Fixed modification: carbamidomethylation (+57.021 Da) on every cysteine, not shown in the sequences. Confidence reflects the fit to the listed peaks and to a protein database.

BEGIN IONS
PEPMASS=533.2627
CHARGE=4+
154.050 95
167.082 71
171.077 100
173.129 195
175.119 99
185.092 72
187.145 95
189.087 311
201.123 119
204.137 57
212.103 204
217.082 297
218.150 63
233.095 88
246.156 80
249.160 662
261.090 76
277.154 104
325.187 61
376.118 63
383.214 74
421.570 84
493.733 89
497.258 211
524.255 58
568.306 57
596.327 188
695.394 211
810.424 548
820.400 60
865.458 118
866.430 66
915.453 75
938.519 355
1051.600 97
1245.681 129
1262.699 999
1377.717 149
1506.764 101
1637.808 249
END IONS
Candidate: YISEMEDPNLKDVVNHAR
Estimated probability: 0.99
Other contenders: none
Molecular formula: C91H144N26O31S
Theoretical neutral mass: 2129.0212 Da
Intensity explained: 85%
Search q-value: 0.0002
Protein: Thioredoxin reductase (BJF96_g856, A0A2J8EZ65)
Position in protein: 313-330
Species: Verticillium dahliae
Order not shown by the fragments: Y1-I2, S3-E4, P8-N9
Peak assignments: int IS-CO = 173.129 | y1 = 175.119 | int SE-CO = 189.087 | int IS = 201.123 | int PN = 212.103 | int SE = 217.082 | int EM-CO = 233.095 | y2 = 246.156 | a2 = 249.160 | int EM = 261.090 | b2 = 277.154 | int PNL = 325.187 | int MED = 376.118 | y3 = 383.214 | y11+++ = 421.570 | y4 = 497.258 | int PNLKD = 568.306 | y5 = 596.327 | y6 = 695.394 | y7 = 810.424 | y8 = 938.519 | y9 = 1051.600 | y11-NH3 = 1245.681 | y11 = 1262.699 | y12 = 1377.717 | y13 = 1506.764 | y14 = 1637.808

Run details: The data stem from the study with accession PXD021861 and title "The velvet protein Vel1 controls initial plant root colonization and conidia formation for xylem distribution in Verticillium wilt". The biological source of the sample is Verticillium dahliae JR2. Recorded for this sample: strain: JR2; material: mycelium; medium: potato dextrose medium; time: 72 h growth; extract: GFP-Trap affinity pull-down. Peptides were generated by digestion with trypsin. Measurements were performed with Q Exactive HF as the instrument. Fragment peaks have been charge-reduced to 1+ wherever their charge could be determined.